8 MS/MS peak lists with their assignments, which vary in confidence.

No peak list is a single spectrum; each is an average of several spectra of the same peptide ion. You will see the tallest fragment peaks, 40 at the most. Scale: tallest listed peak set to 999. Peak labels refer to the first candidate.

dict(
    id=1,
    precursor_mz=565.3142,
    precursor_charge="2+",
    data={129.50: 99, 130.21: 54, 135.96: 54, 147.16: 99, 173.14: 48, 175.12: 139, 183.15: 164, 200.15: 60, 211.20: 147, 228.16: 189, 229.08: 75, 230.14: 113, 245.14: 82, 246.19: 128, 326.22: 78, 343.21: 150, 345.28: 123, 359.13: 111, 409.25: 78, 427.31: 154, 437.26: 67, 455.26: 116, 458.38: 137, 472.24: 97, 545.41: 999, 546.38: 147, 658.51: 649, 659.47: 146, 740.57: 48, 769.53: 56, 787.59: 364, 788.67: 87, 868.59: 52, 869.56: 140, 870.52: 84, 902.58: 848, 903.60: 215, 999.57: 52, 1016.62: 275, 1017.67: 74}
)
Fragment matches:
y1: 175.12
a2: 200.15
b2-NH3: 211.20
b2: 228.16
y2: 246.19
b3-NH3: 326.22
b3: 343.21
y3: 345.28
b4-NH3: 455.26
y4: 458.38
b4: 472.24
y5: 545.41
y5 13C: 546.38
y6: 658.51
y6 13C: 659.47
y7-H2O: 769.53
y7: 787.59
y7 13C: 788.67
y8: 902.58
y8 13C: 903.60
y9-NH3: 999.57
y9: 1016.62
y9 13C: 1017.67
Possible peptides:
1. LNDEISLVAR (0.99)
Molecular formula: C48H84N14O17
Calculated mass: 1128.6139 Da
Residues the ladder does not order: none

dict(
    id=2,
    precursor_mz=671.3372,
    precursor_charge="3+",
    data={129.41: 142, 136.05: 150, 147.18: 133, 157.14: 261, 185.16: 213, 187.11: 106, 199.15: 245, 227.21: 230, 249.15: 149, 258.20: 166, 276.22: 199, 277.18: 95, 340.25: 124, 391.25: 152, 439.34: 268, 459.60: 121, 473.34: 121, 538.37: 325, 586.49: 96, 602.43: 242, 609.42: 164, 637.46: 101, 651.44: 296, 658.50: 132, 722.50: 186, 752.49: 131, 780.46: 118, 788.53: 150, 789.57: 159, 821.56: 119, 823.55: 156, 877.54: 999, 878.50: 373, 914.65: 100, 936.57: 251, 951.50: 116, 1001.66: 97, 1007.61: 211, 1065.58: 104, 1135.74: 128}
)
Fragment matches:
y1: 147.18
a2: 157.14
b2: 185.16
y2-H2O or a3: 258.20
y2: 276.22
y3: 391.25
y7 2+: 439.34
y4: 538.37
b6: 609.42
y5: 651.44
b7: 722.50
y6: 780.46
b8: 821.56
y7: 877.54
y7 13C: 878.50
y16 2+: 914.65
b9: 936.57
b10: 1007.61
b11: 1135.74
Possible peptides:
1. LATGEHLVDAQPELFDEK (0.99)
Molecular formula: C89H138N22O31
Calculated mass: 2010.9898 Da
Residues the ladder does not order: L1-A2, T3-H6

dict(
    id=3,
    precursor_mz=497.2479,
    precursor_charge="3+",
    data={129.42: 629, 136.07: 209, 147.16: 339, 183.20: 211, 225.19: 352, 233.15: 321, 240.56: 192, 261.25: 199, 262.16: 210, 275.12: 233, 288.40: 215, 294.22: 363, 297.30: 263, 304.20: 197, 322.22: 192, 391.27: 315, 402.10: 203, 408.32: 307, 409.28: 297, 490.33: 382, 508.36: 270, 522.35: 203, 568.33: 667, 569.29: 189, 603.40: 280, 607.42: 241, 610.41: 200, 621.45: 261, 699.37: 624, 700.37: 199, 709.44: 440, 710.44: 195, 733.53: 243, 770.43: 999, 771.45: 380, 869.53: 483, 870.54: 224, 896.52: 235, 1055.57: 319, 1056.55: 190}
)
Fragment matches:
y1: 147.16
a2: 183.20
y2: 294.22
y3-NH3: 391.27
y3: 408.32
b5: 522.35
y4: 568.33
y4 13C: 569.29
b6-H2O: 603.40
b6: 621.45
y5: 699.37
y5 13C: 700.37
y6: 770.43
y6 13C: 771.45
y7: 869.53
y7 13C: 870.54
y9: 1055.57
y9 13C: 1056.55
Possible peptides:
1. LPSHSVVAMC(+57.02)NFK (0.99)
Molecular formula: C65H104N18O18S2
Calculated mass: 1488.7217 Da
Residues the ladder does not order: L1-H4

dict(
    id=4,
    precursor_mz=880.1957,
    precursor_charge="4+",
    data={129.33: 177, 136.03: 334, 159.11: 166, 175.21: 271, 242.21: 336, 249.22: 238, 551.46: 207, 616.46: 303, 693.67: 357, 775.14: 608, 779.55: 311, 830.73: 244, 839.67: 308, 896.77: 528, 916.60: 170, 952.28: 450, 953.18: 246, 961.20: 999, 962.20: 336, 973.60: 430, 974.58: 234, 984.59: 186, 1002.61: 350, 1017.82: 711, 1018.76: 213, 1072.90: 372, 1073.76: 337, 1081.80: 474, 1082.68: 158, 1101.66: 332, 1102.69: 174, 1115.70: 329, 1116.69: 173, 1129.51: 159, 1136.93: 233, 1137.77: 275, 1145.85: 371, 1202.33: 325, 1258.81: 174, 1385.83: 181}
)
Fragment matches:
imm. Y: 136.03
imm. W: 159.11
y1: 175.21
a2: 249.22
y10 2+: 551.46
y6: 616.46
y13 2+: 693.67
y14 2+: 775.14
y7: 779.55
y15-H2O 2+: 830.73
y15 2+: 839.67
y16 2+: 896.77
y8: 916.60
y17 2+: 961.20
y9: 973.60
y9 13C: 974.58
b9-H2O: 984.59
b9: 1002.61
y18 2+: 1017.82
y19 2+: 1081.80
y10: 1101.66
y10 13C: 1102.69
b10: 1115.70
b10 13C: 1116.69
y20-H2O 2+: 1136.93
y20 2+: 1145.85
y21 2+: 1202.33
y22 2+: 1258.81
y13: 1385.83
Possible peptides:
1. LYSWQGGPIILQQIENEYGNIQGHYGQAGKR (0.99)
Molecular formula: C158H237N45O47
Calculated mass: 3516.7538 Da
Residues the ladder does not order: L1-I9, G19-I21, G26-K30

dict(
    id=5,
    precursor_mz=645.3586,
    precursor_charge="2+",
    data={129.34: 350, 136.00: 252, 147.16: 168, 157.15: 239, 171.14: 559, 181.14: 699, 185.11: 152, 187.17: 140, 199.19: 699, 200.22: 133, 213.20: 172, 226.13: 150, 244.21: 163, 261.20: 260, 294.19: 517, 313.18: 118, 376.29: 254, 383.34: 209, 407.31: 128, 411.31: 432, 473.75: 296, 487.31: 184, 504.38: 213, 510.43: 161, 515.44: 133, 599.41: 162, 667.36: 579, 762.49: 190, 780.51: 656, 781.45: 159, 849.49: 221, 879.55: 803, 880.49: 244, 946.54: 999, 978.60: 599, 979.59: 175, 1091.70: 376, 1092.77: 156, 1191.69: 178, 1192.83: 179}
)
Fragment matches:
y1: 147.16
a2: 171.14
b2-H2O: 181.14
b2: 199.19
y2-NH3: 244.21
y2: 261.20
b3-H2O: 294.19
y3: 376.29
a4: 383.34
b4: 411.31
y4-NH3: 487.31
y4: 504.38
b5: 510.43
y5: 667.36
y6-H2O: 762.49
y6: 780.51
y6 13C: 781.45
y7: 879.55
y7 13C: 880.49
y8: 978.60
y8 13C: 979.59
y9: 1091.70
y9 13C: 1092.77
y10: 1192.83
Possible peptides:
1. PTIVVLYQDNK (0.99)
Molecular formula: C59H96N14O18
Calculated mass: 1288.7027 Da
Residues the ladder does not order: none

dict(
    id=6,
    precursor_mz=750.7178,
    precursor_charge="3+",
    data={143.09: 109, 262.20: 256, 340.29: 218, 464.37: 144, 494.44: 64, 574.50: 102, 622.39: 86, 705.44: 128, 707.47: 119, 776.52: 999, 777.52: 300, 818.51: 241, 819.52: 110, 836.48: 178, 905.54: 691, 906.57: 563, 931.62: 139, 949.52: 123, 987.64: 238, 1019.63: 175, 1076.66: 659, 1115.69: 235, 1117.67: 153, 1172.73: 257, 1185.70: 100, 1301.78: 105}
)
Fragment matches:
b5-H2O: 574.50
b6: 707.47
y8: 776.52
y8 13C: 777.52
b7-H2O: 818.51
b7-H2O 13C: 819.52
b7: 836.48
y9: 905.54
b8-H2O: 931.62
b8: 949.52
y11: 1115.69
b10-H2O: 1117.67
y12: 1172.73
y13: 1301.78
Possible peptides:
1. LTYTLDEIEGPLEVGSDGTLK (0.90)
Molecular formula: C99H160N22O37
Calculated mass: 2249.1315 Da
Residues the ladder does not order: L1-D6, P11-L12, V14-K21

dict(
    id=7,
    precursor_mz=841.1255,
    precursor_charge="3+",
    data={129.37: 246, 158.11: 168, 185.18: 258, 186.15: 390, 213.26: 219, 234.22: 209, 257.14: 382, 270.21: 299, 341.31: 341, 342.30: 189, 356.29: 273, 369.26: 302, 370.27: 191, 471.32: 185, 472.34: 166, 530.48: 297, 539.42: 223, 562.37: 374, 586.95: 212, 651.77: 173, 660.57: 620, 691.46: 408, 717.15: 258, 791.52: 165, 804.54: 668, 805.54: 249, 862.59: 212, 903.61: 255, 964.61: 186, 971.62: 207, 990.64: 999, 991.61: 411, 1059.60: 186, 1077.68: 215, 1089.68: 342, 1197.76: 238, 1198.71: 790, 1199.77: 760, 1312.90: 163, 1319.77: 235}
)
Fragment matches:
a2: 158.11
b2: 186.15
y2: 234.22
b3: 257.14
b4: 356.29
b10 2+: 539.42
y5: 562.37
b11-H2O 2+: 586.95
b12 2+: 660.57
y6: 691.46
b13 2+: 717.15
y7: 804.54
y7 13C: 805.54
b8: 862.59
y8: 903.61
b18-H2O 2+: 971.62
y9 or b9: 990.64
b10-H2O: 1059.60
b10: 1077.68
y10: 1089.68
b12: 1319.77
Possible peptides:
1. NAAVLQHQQSIELVSVLESQLSK (0.99)
Molecular formula: C109H185N31O37
Calculated mass: 2520.3548 Da
Residues the ladder does not order: N1-A2, L5-Q8, Q9-S10, I11-E12, V14-S15, S19-L21, S22-K23

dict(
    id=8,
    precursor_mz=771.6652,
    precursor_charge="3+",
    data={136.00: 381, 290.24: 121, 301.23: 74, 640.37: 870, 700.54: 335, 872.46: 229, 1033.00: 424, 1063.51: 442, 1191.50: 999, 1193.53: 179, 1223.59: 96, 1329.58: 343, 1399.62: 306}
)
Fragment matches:
imm. Y: 136.00
y5: 640.37
y11 2+: 700.54
b15 2+: 872.46
y9: 1191.50
a11: 1223.59
y11: 1399.62
Possible peptides:
1. LHSIYGNEAHEFC(+57.02)DAC(+57.02)FSR (0.60)
2. none of these (0.40)

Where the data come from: Organism(s): Zea mays. MS2 fragmentation method: HCD. Fragment masses are of low resolution, good to about 0.5 m/z.